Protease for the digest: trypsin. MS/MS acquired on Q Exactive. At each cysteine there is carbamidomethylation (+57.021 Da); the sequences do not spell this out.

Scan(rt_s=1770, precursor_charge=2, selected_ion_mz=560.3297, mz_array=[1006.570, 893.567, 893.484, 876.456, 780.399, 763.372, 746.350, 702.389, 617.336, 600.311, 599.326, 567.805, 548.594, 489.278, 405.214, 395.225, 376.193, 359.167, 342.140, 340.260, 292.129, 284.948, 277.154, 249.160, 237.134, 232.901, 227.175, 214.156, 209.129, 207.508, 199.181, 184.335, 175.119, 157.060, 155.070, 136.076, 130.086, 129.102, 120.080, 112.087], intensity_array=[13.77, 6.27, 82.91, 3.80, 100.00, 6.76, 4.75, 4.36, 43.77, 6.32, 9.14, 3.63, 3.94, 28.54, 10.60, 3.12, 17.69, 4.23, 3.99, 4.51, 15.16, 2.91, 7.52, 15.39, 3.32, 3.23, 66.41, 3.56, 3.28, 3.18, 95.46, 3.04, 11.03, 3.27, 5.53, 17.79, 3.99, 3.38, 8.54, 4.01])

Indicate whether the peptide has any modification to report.
No.

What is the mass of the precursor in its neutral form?
1118.645 Da, where the mass equals 2 times (m/z − 1.00728).

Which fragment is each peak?
  175.119 y1
  376.193 y3
  489.278 y4
  617.336 y5
  780.399 y6
  893.484 y7
  1006.570 y8
  227.175 b2
  340.260 b3
  359.167 y3-NH3
  599.326 y5-H2O
  600.311 y5-NH3
  763.372 y6-NH3
  876.456 y7-NH3
  199.181 a2
  249.160 int IY-CO
  277.154 int IY
  292.129 int YQ
  405.214 int IYQ
  112.087 R-NH3 immonium
  136.076 Y immonium

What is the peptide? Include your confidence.
LLIYQISNR
Probability: 99%

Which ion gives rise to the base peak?
m/z 780.399 corresponds to y6, i.e. the last 6 residues (YQISNR), charge 1+.